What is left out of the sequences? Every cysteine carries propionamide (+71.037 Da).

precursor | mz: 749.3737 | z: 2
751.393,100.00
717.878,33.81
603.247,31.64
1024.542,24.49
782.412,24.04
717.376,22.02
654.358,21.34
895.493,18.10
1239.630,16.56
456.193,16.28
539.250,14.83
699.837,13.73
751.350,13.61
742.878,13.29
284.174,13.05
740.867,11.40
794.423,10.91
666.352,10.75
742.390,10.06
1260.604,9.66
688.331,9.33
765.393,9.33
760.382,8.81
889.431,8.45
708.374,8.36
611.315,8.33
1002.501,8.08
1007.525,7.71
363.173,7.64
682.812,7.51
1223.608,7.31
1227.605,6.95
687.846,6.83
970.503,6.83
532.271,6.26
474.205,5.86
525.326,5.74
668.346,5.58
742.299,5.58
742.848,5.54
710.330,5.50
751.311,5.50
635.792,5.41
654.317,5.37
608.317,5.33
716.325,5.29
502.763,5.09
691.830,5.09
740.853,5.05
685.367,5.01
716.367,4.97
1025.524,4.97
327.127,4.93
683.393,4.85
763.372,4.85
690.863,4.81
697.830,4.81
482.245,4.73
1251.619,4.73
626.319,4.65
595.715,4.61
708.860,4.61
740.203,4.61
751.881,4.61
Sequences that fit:
* [Formyl]-VMSQEIQEQLHK | 0.65
Precursor neutral mass: 1496.733 Da
Explained peaks:
284.174,y2
456.193,b4-H2O
474.205,b4
603.247,b5
611.315,y10-H2O²⁺
654.358,y5
688.331,a6
716.325,b6
740.853,p-NH3²⁺
765.393,y6-NH3
782.412,y6
895.493,y7
1007.525,y8-NH3
1024.542,y8
1239.630,y10

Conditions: Taxonomy: Homo sapiens. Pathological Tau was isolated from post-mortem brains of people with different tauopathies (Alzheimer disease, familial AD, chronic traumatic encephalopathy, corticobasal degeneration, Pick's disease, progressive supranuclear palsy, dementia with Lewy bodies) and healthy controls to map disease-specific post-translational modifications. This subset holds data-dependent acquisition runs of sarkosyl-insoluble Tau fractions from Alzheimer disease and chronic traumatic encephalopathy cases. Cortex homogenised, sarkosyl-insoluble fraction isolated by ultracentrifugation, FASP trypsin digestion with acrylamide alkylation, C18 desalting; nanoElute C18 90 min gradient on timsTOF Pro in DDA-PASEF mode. The sample: material: cerebral cortex; clinical group: chronic traumatic encephalopathy; extract: sarkosyl-insoluble fraction. The proteins were cleaved with trypsin. Tandem mass spectra were obtained on timsTOF Pro.